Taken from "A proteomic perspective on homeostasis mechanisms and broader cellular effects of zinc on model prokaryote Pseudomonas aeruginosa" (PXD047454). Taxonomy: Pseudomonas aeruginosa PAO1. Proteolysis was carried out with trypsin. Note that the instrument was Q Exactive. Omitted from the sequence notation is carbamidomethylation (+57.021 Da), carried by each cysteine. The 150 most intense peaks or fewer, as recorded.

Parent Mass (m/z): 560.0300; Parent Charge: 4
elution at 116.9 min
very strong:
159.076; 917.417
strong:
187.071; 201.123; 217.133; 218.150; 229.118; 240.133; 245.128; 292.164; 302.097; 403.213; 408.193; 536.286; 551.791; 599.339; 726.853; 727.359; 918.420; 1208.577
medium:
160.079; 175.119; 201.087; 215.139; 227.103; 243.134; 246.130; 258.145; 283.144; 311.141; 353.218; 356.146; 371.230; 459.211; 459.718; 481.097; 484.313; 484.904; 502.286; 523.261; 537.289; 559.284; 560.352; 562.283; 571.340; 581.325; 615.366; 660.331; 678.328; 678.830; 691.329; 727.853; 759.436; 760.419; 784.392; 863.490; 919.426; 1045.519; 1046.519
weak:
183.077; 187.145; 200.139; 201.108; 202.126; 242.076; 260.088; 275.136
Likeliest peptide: DADLEKLPFYKPEEGSAEAK
Estimated probability: 99%
Elemental formula: C100H153N23O35; Bond coverage: 10 of 19; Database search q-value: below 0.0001; Protein: Pyruvate dehydrogenase E1 component (aceE, Q59637); Species: Pseudomonas aeruginosa; Precursor neutral mass: 2236.091 Da
Identified fragments: 159.076 a_2; 160.079 a_2 isotope; 183.077 int(AE-H2O); 187.071 b_2; 200.139 y_2-H2O; 201.087 int(AE); 201.108 y_4-NH3^2; 201.123 y_2-NH3; 202.126 y_2-NH3 isotope; 215.139 int(LE-CO); 217.133 int(PF-CO); 218.150 y_2; 227.103 int(PE); 229.118 int(DL); 240.133 int(EK-H2O); 243.134 int(LE); 245.128 int(PF); 246.130 int(PF) isotope; 258.145 int(EK); 283.144 int(FY-CO); 292.164 int(YK); 302.097 b_3; 311.141 int(FY); 353.218 int(LEK-H2O); 356.146 int(PEE); 371.230 int(LEK); 408.193 int(PFY); 459.211 y_9^2; 484.313 int(LEKL); 484.904 y_13^3; 523.261 y_10^2; 536.286 int(PFYK); 537.289 int(PFYK) isotope; 562.283 y_6; 678.328 y_12^2; 678.830 y_12^2 isotope; 691.329 y_7; 726.853 y_13^2; 727.359 y_13^2 isotope; 917.417 y_9; 918.420 y_9 isotope; 919.426 y_9 2nd isotope; 1045.519 y_10; 1046.519 y_10 isotope; 1208.577 y_11